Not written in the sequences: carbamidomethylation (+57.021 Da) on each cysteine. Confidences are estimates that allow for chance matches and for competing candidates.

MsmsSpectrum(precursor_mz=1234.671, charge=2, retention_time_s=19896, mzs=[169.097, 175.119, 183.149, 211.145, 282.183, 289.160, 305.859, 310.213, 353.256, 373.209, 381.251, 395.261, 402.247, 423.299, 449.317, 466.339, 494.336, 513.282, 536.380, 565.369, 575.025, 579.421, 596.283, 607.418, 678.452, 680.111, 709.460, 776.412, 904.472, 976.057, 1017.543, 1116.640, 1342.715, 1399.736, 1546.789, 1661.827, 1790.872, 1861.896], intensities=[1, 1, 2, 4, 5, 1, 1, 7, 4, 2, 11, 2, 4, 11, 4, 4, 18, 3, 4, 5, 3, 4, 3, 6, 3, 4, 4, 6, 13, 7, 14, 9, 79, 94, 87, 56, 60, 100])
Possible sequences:
1. APLVLIAEDFGPEVLQTCIINR, 99%
Modifications: only the fixed ones; Theoretical neutral mass: 2467.3145 Da; Explained intensity: 94%; Cleavages seen: 17 of 21; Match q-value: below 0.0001; From protein: Putative chaperonin cpn60 (BN1205_090700, B6KFE8); Residues: 338-359; Species: Toxoplasma gondii; Neutral mass: 2467.327 Da; Order not fixed by the main ion series: A1-P2, P12-E13, T17-I19
Interpreted peaks: 1861.90 (y16); 1399.74 (y12); 1546.79 (y13); 1342.72 (y11); 1790.87 (y15); 1661.83 (y14); 494.34 (b5); 1017.54 (y8); 904.47 (y7); 381.25 (b4); 423.30 (internal PLVL); 1116.64 (y9); 310.21 (internal PLV); 776.41 (y6); 607.42 (b6); 282.18 (b3); 466.34 (a5); 353.26 (a4); 402.25 (y3); 536.38 (internal PLVLI); 579.42 (a6); 211.15 (internal PL); 678.45 (b7); 183.15 (internal PL-CO); 169.10 (b2); 289.16 (y2); 175.12 (y1)

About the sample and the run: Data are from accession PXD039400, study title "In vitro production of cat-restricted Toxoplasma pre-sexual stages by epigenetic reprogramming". Species listed for the study: Homo sapiens and Toxoplasma gondii RH. Sample details: strain: RH AP2XII-1 mAID / AP2XI-2 mAID; material: infected human foreskin fibroblast cells; genotype: AP2XII-1 and AP2XI-2 conditional double knockdown (auxin-inducible degron); treatment: indole-3-acetic acid (AP2 depletion); time: 48 h; medium: DMEM with 10% fetal bovine serum. The digestion used trypsin. The instrument was Q Exactive HF.